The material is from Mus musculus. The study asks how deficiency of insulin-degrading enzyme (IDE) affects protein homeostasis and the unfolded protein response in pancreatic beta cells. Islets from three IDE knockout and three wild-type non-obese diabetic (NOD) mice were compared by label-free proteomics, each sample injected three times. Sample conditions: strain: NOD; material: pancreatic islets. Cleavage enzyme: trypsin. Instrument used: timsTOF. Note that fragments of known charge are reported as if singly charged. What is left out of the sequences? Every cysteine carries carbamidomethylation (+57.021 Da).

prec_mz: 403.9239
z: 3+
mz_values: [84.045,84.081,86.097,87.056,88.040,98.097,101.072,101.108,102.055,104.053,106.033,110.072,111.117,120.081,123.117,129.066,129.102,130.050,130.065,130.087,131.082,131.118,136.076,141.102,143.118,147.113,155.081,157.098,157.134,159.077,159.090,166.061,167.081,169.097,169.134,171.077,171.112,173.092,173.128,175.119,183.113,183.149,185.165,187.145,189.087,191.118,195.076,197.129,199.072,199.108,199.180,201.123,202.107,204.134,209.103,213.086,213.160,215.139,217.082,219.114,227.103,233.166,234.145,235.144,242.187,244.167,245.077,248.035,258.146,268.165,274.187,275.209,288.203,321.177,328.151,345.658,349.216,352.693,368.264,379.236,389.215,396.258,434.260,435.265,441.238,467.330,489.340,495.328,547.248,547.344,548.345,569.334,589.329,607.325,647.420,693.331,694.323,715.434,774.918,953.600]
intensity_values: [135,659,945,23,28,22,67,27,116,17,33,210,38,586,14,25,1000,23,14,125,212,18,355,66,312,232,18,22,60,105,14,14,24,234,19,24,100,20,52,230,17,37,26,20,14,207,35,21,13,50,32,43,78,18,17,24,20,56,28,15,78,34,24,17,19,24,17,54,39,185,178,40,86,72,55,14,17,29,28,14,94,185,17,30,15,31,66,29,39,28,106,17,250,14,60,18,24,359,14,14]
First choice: GPLKVGAIVEVK, 0.50 or KVPAVPETLKK, 0.10
Different peptides fit this precursor.
Precursor neutral mass: 1208.750 Da
Fragment annotation (best match):
84.045 E-18 immonium
84.081 K-17 immonium
86.097 L/I immonium
101.108 K immonium
102.055 E immonium
129.102 y1-18
130.087 y1-17
147.113 y1
155.081 b2
268.165 b3
349.216 y7-18^2
368.264 a4
379.236 b4-17
396.258 b4
467.330 a5
495.328 b5
715.434 y7